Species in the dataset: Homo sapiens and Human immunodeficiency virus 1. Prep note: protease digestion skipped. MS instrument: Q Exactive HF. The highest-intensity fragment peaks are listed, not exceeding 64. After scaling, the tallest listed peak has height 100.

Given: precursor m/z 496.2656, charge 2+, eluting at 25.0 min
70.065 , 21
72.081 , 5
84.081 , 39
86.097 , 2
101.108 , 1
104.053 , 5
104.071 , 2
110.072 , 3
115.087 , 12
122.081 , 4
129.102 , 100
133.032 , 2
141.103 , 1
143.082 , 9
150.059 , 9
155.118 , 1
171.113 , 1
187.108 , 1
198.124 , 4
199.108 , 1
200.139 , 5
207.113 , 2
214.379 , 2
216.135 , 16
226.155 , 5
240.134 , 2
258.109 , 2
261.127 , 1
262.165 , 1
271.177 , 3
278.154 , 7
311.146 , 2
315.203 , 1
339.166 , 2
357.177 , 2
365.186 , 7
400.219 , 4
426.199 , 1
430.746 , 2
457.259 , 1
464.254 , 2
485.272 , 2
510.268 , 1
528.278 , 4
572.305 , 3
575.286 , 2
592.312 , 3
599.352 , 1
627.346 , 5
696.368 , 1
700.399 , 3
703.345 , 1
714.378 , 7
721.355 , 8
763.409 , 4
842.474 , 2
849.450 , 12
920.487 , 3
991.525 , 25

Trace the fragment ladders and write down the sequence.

The neutral mass calculated from the precursor m/z 496.2656 and charge 2+ is 990.517 Da.

y ions in order from the C-terminus, measured from water plus a proton (19.018):
y1 150.059: +131.041 = M
y2 278.154: +128.095 = K
y3 365.186: +87.032 = S
y4 464.254: +99.068 = V
y5 592.312: +128.058 = Q
y6 721.355: +129.043 = E
y7 849.450: +128.095 = K
y8 920.487: +71.037 = A
Gap between the last y ion and the whole peptide (MH+): 71.04 = A

The b series goes from the N-terminus, and its starting value is a proton (1.007):
b2 143.082: +142.075 = tentatively A + A
b3 271.177: +128.095 = K
b4 400.219: +129.042 = E
b5 528.278: +128.059 = Q
b6 627.346: +99.068 = V
b7 714.378: +87.032 = S
b8 842.474: +128.096 = K
MH+ minus water minus the last b ion: 131.04 = M

The matched peptide reads AAKEQVSKM and has a calculated mass of 990.517 Da.

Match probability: 99%
Identified fragments: y1 (150.059) | y2 (278.154) | y3 (365.186) | y4 (464.254) | y5 (592.312) | y6 (721.355) | y7 (849.450) | y8 (920.487) | b2 (143.082) | b3 (271.177) | b4 (400.219) | b5 (528.278) | b6 (627.346) | b7 (714.378) | b8 (842.474) | y2-NH3 (261.127) | y5-NH3 (575.286) | y6-H2O (703.345) | b5-H2O (510.268) | b7-H2O (696.368) | a2 (115.087) | a6 (599.352) | p (991.525) | internal VSK (315.203) | internal EQV-H2O (339.166) | internal EQV (357.177) | internal KEQV (485.272) | immonium V (72.081) | immonium K-NH3 (84.081) | immonium K (101.108) | immonium M (104.053)